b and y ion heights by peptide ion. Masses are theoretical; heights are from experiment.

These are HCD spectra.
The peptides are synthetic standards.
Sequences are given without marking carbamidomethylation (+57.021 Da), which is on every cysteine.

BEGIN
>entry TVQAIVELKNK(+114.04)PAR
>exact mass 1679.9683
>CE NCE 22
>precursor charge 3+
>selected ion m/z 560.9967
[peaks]
mass_to_charge 201.123 | intensity 200 | label b2
mass_to_charge 329.182 | intensity 60 | label b3
mass_to_charge 343.209 | intensity 20 | label y3
mass_to_charge 400.219 | intensity 30 | label b4
mass_to_charge 414.246 | intensity 10 | label y6++
mass_to_charge 470.788 | intensity 20 | label y7++
mass_to_charge 513.303 | intensity 20 | label b5
mass_to_charge 535.309 | intensity 30 | label y8++
mass_to_charge 584.844 | intensity 130 | label y9++
mass_to_charge 585.347 | intensity 60 | label y4
mass_to_charge 641.385 | intensity 120 | label y10++
mass_to_charge 676.904 | intensity 310 | label y11++
mass_to_charge 699.390 | intensity 10 | label y5
mass_to_charge 740.933 | intensity 1000 | label y12++
mass_to_charge 790.468 | intensity 20 | label y13++
END

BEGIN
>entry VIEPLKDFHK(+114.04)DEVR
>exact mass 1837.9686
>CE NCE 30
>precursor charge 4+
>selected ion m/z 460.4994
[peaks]
mass_to_charge 175.119 | intensity 110 | label y1
mass_to_charge 213.160 | intensity 110 | label b2
mass_to_charge 274.187 | intensity 50 | label y2
mass_to_charge 380.701 | intensity 30 | label y5++
mass_to_charge 403.230 | intensity 90 | label y3
mass_to_charge 429.886 | intensity 40 | label y9+++
mass_to_charge 439.255 | intensity 30 | label b4
mass_to_charge 449.230 | intensity 100 | label y6++
mass_to_charge 467.581 | intensity 40 | label y10+++
mass_to_charge 499.932 | intensity 750 | label y11+++
mass_to_charge 518.257 | intensity 300 | label y4
mass_to_charge 522.765 | intensity 370 | label y7++
mass_to_charge 542.946 | intensity 40 | label y12+++
mass_to_charge 580.278 | intensity 180 | label y8++
mass_to_charge 580.641 | intensity 80 | label y13+++
mass_to_charge 644.326 | intensity 430 | label y9++
mass_to_charge 700.868 | intensity 230 | label y10++
mass_to_charge 749.394 | intensity 1000 | label y11++
mass_to_charge 760.395 | intensity 200 | label y5
mass_to_charge 813.915 | intensity 60 | label y12++
mass_to_charge 897.454 | intensity 60 | label y6
mass_to_charge 1044.522 | intensity 60 | label y7
mass_to_charge 1159.549 | intensity 70 | label y8
END

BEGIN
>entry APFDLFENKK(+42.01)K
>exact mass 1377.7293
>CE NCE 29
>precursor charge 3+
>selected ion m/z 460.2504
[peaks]
mass_to_charge 147.113 | intensity 119 | label y1
mass_to_charge 169.097 | intensity 119 | label b2
mass_to_charge 280.182 | intensity 119 | label y4++
mass_to_charge 317.218 | intensity 169 | label y2
mass_to_charge 418.237 | intensity 153 | label y6++
mass_to_charge 445.313 | intensity 68 | label y3
mass_to_charge 474.779 | intensity 322 | label y7++
mass_to_charge 532.293 | intensity 424 | label y8++
mass_to_charge 559.356 | intensity 153 | label y4
mass_to_charge 605.827 | intensity 1000 | label y9++
mass_to_charge 654.353 | intensity 339 | label y10++
mass_to_charge 688.399 | intensity 186 | label y5
mass_to_charge 835.467 | intensity 237 | label y6
mass_to_charge 948.551 | intensity 85 | label y7
mass_to_charge 1063.578 | intensity 68 | label y8
mass_to_charge 1210.647 | intensity 34 | label y9
END

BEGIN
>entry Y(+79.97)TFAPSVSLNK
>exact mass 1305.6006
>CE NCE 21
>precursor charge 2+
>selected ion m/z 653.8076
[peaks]
mass_to_charge 147.113 | intensity 10 | label y1
mass_to_charge 261.156 | intensity 30 | label y2
mass_to_charge 345.085 | intensity 120 | label b2
mass_to_charge 372.716 | intensity 20 | label y7++
mass_to_charge 374.240 | intensity 20 | label y3
mass_to_charge 461.272 | intensity 80 | label y4
mass_to_charge 481.769 | intensity 30 | label y9++
mass_to_charge 492.153 | intensity 290 | label b3
mass_to_charge 532.293 | intensity 10 | label y10++
mass_to_charge 560.340 | intensity 10 | label y5
mass_to_charge 563.190 | intensity 380 | label b4
mass_to_charge 647.372 | intensity 30 | label y6
mass_to_charge 744.425 | intensity 1000 | label y7
mass_to_charge 815.462 | intensity 260 | label y8
mass_to_charge 846.343 | intensity 40 | label b7
mass_to_charge 962.531 | intensity 180 | label y9
mass_to_charge 1046.459 | intensity 10 | label b9
mass_to_charge 1160.502 | intensity 10 | label b10
END

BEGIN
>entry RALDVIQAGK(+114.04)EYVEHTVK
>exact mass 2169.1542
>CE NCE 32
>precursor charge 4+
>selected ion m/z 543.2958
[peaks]
mass_to_charge 147.113 | intensity 100 | label y1
mass_to_charge 246.181 | intensity 30 | label y2
mass_to_charge 334.708 | intensity 30 | label b6++
mass_to_charge 341.230 | intensity 20 | label b3
mass_to_charge 347.229 | intensity 60 | label y3
mass_to_charge 456.257 | intensity 570 | label b4
mass_to_charge 458.905 | intensity 10 | label y11+++
mass_to_charge 484.288 | intensity 60 | label y4
mass_to_charge 501.591 | intensity 20 | label y12+++
mass_to_charge 555.325 | intensity 1000 | label b5
mass_to_charge 613.330 | intensity 110 | label y5
mass_to_charge 623.825 | intensity 60 | label y9++
mass_to_charge 652.336 | intensity 150 | label y10++
mass_to_charge 668.409 | intensity 300 | label b6
mass_to_charge 687.854 | intensity 220 | label y11++
mass_to_charge 712.399 | intensity 90 | label y6
mass_to_charge 751.884 | intensity 90 | label y12++
mass_to_charge 796.468 | intensity 60 | label b7
mass_to_charge 808.426 | intensity 30 | label y13++
mass_to_charge 875.462 | intensity 110 | label y7
mass_to_charge 1004.505 | intensity 120 | label y8
mass_to_charge 1303.664 | intensity 20 | label y10
END

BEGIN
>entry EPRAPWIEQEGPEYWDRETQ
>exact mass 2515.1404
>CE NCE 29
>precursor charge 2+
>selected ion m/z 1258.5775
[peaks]
mass_to_charge 533.268 | intensity 95 | label y4
mass_to_charge 1145.530 | intensity 71 | label y18++
mass_to_charge 1185.543 | intensity 71 | label b19++
mass_to_charge 1194.056 | intensity 1000 | label y19++
mass_to_charge 1236.601 | intensity 48 | label b10
mass_to_charge 1280.554 | intensity 48 | label y10
END

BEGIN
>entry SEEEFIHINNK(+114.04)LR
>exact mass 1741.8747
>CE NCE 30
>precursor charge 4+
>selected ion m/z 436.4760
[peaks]
mass_to_charge 175.119 | intensity 490 | label y1
mass_to_charge 217.082 | intensity 700 | label b2
mass_to_charge 288.203 | intensity 1000 | label y2
mass_to_charge 322.696 | intensity 40 | label y4++
mass_to_charge 379.717 | intensity 60 | label y5++
mass_to_charge 504.789 | intensity 620 | label y7++
mass_to_charge 530.341 | intensity 150 | label y3
mass_to_charge 561.331 | intensity 330 | label y8++
mass_to_charge 634.865 | intensity 300 | label y9++
mass_to_charge 644.384 | intensity 180 | label y4
mass_to_charge 699.386 | intensity 90 | label y10++
mass_to_charge 758.427 | intensity 470 | label y5
mass_to_charge 871.511 | intensity 280 | label y6
mass_to_charge 1008.570 | intensity 90 | label y7
END

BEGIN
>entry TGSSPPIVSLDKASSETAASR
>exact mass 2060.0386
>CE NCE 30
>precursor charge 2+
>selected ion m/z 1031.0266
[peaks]
mass_to_charge 159.076 | intensity 12 | label b2
mass_to_charge 175.119 | intensity 25 | label y1
mass_to_charge 333.188 | intensity 12 | label y3
mass_to_charge 430.193 | intensity 38 | label b5
mass_to_charge 505.273 | intensity 38 | label y5
mass_to_charge 640.330 | intensity 25 | label b7
mass_to_charge 721.348 | intensity 38 | label y7
mass_to_charge 739.398 | intensity 100 | label b8
mass_to_charge 808.380 | intensity 100 | label y8
mass_to_charge 816.434 | intensity 100 | label y16++
mass_to_charge 864.960 | intensity 1000 | label y17++
mass_to_charge 879.417 | intensity 75 | label y9
mass_to_charge 908.476 | intensity 62 | label y18++
mass_to_charge 951.992 | intensity 25 | label y19++
mass_to_charge 1007.512 | intensity 188 | label y10
mass_to_charge 1122.539 | intensity 100 | label y11
mass_to_charge 1235.623 | intensity 88 | label y12
mass_to_charge 1322.655 | intensity 325 | label y13
mass_to_charge 1421.723 | intensity 137 | label y14
mass_to_charge 1631.860 | intensity 88 | label y16
END

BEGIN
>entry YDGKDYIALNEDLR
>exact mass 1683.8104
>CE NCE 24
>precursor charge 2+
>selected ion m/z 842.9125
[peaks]
mass_to_charge 175.119 | intensity 70 | label y1
mass_to_charge 279.098 | intensity 40 | label b2
mass_to_charge 288.203 | intensity 630 | label y2
mass_to_charge 336.119 | intensity 20 | label b3
mass_to_charge 403.230 | intensity 50 | label y3
mass_to_charge 428.198 | intensity 20 | label b7++
mass_to_charge 464.214 | intensity 160 | label b4
mass_to_charge 532.273 | intensity 60 | label y4
mass_to_charge 579.241 | intensity 260 | label b5
mass_to_charge 646.315 | intensity 250 | label y5
mass_to_charge 675.357 | intensity 100 | label y11++
mass_to_charge 703.867 | intensity 1000 | label y12++
mass_to_charge 742.304 | intensity 250 | label b6
mass_to_charge 759.400 | intensity 260 | label y6
mass_to_charge 761.381 | intensity 190 | label y13++
mass_to_charge 830.437 | intensity 900 | label y7
mass_to_charge 855.388 | intensity 470 | label b7
mass_to_charge 926.425 | intensity 130 | label b8
mass_to_charge 943.521 | intensity 410 | label y8
mass_to_charge 1039.510 | intensity 130 | label b9
mass_to_charge 1106.584 | intensity 310 | label y9
mass_to_charge 1153.552 | intensity 30 | label b10
mass_to_charge 1221.611 | intensity 470 | label y10
mass_to_charge 1282.595 | intensity 40 | label b11
mass_to_charge 1397.622 | intensity 240 | label b12
mass_to_charge 1406.727 | intensity 30 | label y12
mass_to_charge 1510.706 | intensity 20 | label b13
END

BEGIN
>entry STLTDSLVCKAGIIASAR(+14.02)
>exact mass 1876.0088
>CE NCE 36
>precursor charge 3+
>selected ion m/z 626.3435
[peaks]
mass_to_charge 189.087 | intensity 350 | label b2
mass_to_charge 189.135 | intensity 400 | label y1
mass_to_charge 260.172 | intensity 60 | label y2
mass_to_charge 347.204 | intensity 130 | label y3
mass_to_charge 418.241 | intensity 420 | label y4
mass_to_charge 450.785 | intensity 170 | label y9++
mass_to_charge 530.800 | intensity 280 | label y10++
mass_to_charge 531.325 | intensity 700 | label y5
mass_to_charge 580.334 | intensity 150 | label y11++
mass_to_charge 644.409 | intensity 180 | label y6
mass_to_charge 680.392 | intensity 200 | label y13++
mass_to_charge 701.430 | intensity 730 | label y7
mass_to_charge 737.906 | intensity 210 | label y14++
mass_to_charge 772.468 | intensity 1000 | label y8
mass_to_charge 788.430 | intensity 470 | label y15++
mass_to_charge 844.972 | intensity 240 | label y16++
mass_to_charge 900.562 | intensity 430 | label y9
mass_to_charge 1060.593 | intensity 710 | label y10
mass_to_charge 1159.662 | intensity 210 | label y11
mass_to_charge 1233.614 | intensity 50 | label b12
END

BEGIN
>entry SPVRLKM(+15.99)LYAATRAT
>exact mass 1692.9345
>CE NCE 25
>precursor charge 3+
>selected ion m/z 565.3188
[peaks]
mass_to_charge 120.066 | intensity 20 | label y1
mass_to_charge 185.092 | intensity 40 | label b2
mass_to_charge 191.103 | intensity 10 | label y2
mass_to_charge 284.160 | intensity 20 | label b3
mass_to_charge 341.224 | intensity 30 | label b6++
mass_to_charge 347.204 | intensity 20 | label y3
mass_to_charge 377.198 | intensity 30 | label y7++
mass_to_charge 414.742 | intensity 100 | label b7++
mass_to_charge 433.740 | intensity 20 | label y8++
mass_to_charge 440.262 | intensity 50 | label b4
mass_to_charge 448.251 | intensity 120 | label y4
mass_to_charge 471.284 | intensity 430 | label b8++
mass_to_charge 507.258 | intensity 70 | label y9++
mass_to_charge 519.289 | intensity 470 | label y5
mass_to_charge 552.815 | intensity 850 | label b9++
mass_to_charge 571.305 | intensity 40 | label y10++
mass_to_charge 588.334 | intensity 320 | label b10++
mass_to_charge 590.326 | intensity 1000 | label y6
mass_to_charge 623.852 | intensity 100 | label b11++
mass_to_charge 674.376 | intensity 10 | label b12++
mass_to_charge 681.441 | intensity 230 | label b6
mass_to_charge 705.898 | intensity 20 | label y12++
mass_to_charge 753.389 | intensity 340 | label y7
mass_to_charge 755.432 | intensity 70 | label y13++
mass_to_charge 787.945 | intensity 20 | label b14++
mass_to_charge 803.958 | intensity 10 | label y14++
mass_to_charge 828.476 | intensity 30 | label b7
mass_to_charge 866.473 | intensity 100 | label y8
mass_to_charge 1013.508 | intensity 20 | label y9
END

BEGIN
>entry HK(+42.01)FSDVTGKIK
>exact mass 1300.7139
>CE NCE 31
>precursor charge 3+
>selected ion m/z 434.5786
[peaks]
mass_to_charge 147.113 | intensity 110 | label y1
mass_to_charge 223.160 | intensity 20 | label y4++
mass_to_charge 260.197 | intensity 170 | label y2
mass_to_charge 271.640 | intensity 60 | label b4++
mass_to_charge 273.684 | intensity 120 | label y5++
mass_to_charge 308.172 | intensity 620 | label b2
mass_to_charge 323.218 | intensity 30 | label y6++
mass_to_charge 329.153 | intensity 30 | label b5++
mass_to_charge 388.292 | intensity 60 | label y3
mass_to_charge 429.211 | intensity 40 | label b7++
mass_to_charge 445.313 | intensity 480 | label y4
mass_to_charge 455.240 | intensity 260 | label b3
mass_to_charge 542.272 | intensity 90 | label b4
mass_to_charge 546.361 | intensity 910 | label y5
mass_to_charge 645.429 | intensity 90 | label y6
mass_to_charge 657.299 | intensity 1000 | label b5
mass_to_charge 756.367 | intensity 140 | label b6
mass_to_charge 760.456 | intensity 40 | label y7
mass_to_charge 847.488 | intensity 20 | label y8
mass_to_charge 914.437 | intensity 10 | label b8
END

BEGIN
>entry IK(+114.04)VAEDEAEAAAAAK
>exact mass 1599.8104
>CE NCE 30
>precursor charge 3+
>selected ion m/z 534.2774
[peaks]
mass_to_charge 147.113 | intensity 90 | label y1
mass_to_charge 216.134 | intensity 20 | label y5++
mass_to_charge 218.150 | intensity 170 | label y2
mass_to_charge 251.653 | intensity 20 | label y6++
mass_to_charge 289.187 | intensity 220 | label y3
mass_to_charge 316.174 | intensity 10 | label y7++
mass_to_charge 328.192 | intensity 40 | label b5++
mass_to_charge 351.693 | intensity 60 | label y8++
mass_to_charge 356.229 | intensity 130 | label b2
mass_to_charge 360.224 | intensity 260 | label y4
mass_to_charge 385.706 | intensity 110 | label b6++
mass_to_charge 431.261 | intensity 440 | label y5
mass_to_charge 450.227 | intensity 180 | label b7++
mass_to_charge 455.298 | intensity 120 | label b3
mass_to_charge 485.746 | intensity 70 | label b8++
mass_to_charge 502.298 | intensity 1000 | label y6
mass_to_charge 526.335 | intensity 130 | label b4
mass_to_charge 550.267 | intensity 80 | label b9++
mass_to_charge 585.786 | intensity 30 | label b10++
mass_to_charge 621.304 | intensity 20 | label b11++
mass_to_charge 631.341 | intensity 950 | label y7
mass_to_charge 655.377 | intensity 210 | label b5
mass_to_charge 702.378 | intensity 560 | label y8
mass_to_charge 770.404 | intensity 470 | label b6
mass_to_charge 831.421 | intensity 50 | label y9
mass_to_charge 899.447 | intensity 500 | label b7
mass_to_charge 946.448 | intensity 30 | label y10
mass_to_charge 970.484 | intensity 190 | label b8
mass_to_charge 1099.527 | intensity 20 | label b9
END